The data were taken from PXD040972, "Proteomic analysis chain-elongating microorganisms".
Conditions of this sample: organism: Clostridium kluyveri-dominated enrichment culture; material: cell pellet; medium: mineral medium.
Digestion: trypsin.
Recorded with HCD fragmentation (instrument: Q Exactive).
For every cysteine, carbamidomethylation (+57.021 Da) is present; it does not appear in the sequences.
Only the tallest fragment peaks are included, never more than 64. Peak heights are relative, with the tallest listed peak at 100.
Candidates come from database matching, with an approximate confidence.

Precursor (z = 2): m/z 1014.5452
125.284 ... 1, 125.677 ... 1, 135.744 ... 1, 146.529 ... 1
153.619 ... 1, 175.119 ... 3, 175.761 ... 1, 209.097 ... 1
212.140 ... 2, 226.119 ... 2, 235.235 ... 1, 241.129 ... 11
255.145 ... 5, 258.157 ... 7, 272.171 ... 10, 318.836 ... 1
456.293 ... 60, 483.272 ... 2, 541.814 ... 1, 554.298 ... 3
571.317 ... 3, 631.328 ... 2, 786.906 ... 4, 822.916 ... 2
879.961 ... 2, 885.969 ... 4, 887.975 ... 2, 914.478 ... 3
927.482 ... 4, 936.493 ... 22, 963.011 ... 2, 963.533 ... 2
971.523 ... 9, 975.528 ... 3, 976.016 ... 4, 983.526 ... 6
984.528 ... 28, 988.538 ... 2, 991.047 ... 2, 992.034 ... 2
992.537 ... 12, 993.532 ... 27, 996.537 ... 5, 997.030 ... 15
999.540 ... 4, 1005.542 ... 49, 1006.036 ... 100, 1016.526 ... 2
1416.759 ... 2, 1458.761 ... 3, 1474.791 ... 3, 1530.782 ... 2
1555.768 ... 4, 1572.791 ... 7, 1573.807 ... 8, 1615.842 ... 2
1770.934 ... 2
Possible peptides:
1. TRPQMSTVRPGVFN(deam)ALPR 90%
Calculated mass: 2027.0735 Da
Precursor error: +1.2 ppm
Intensity explained: 63%
Bonds covered: 7 of 17
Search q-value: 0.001
Residues the ladder does not order: T1-R2, P3-Q4, M5-R9, P10-F13, A15-L16
Peak labels:
125.284 ... 1 [unassigned], 125.677 ... 1 [unassigned], 135.744 ... 1 [unassigned], 146.529 ... 1 [unassigned]
153.619 ... 1 [unassigned], 175.119 ... 3 [y1+], 175.761 ... 1 [unassigned], 209.097 ... 1 [unassigned]
212.140 ... 2 [unassigned], 226.119 ... 2 [internal PQ], 235.235 ... 1 [unassigned], 241.129 ... 11 [b2-NH3+]
255.145 ... 5 [y2-NH3+], 258.157 ... 7 [b2+], 272.171 ... 10 [y2+], 318.836 ... 1 [unassigned]
456.293 ... 60 [y4+], 483.272 ... 2 [b4+], 541.814 ... 1 [unassigned], 554.298 ... 3 [y5-NH3+]
571.317 ... 3 [y5+], 631.328 ... 2 [unassigned], 786.906 ... 4 [b14++], 822.916 ... 2 [unassigned]
879.961 ... 2 [unassigned], 885.969 ... 4 [y16++], 887.975 ... 2 [unassigned], 914.478 ... 3 [unassigned]
927.482 ... 4 [b17++], 936.493 ... 22 [unassigned], 963.011 ... 2 [unassigned], 963.533 ... 2 [unassigned]
971.523 ... 9 [y9+], 975.528 ... 3 [unassigned], 976.016 ... 4 [unassigned], 983.526 ... 6 [unassigned]
984.528 ... 28 [unassigned], 988.538 ... 2 [unassigned], 991.047 ... 2 [unassigned], 992.034 ... 2 [unassigned]
992.537 ... 12 [unassigned], 993.532 ... 27 [unassigned], 996.537 ... 5 [unassigned], 997.030 ... 15 [unassigned]
999.540 ... 4 [unassigned], 1005.542 ... 49 [parent-H2O++], 1006.036 ... 100 [parent-NH3++], 1016.526 ... 2 [unassigned]
1416.759 ... 2 [unassigned], 1458.761 ... 3 [unassigned], 1474.791 ... 3 [unassigned], 1530.782 ... 2 [unassigned]
1555.768 ... 4 [b14-NH3+], 1572.791 ... 7 [b14+], 1573.807 ... 8 [b14+ isotope], 1615.842 ... 2 [unassigned]
1770.934 ... 2 [y16+]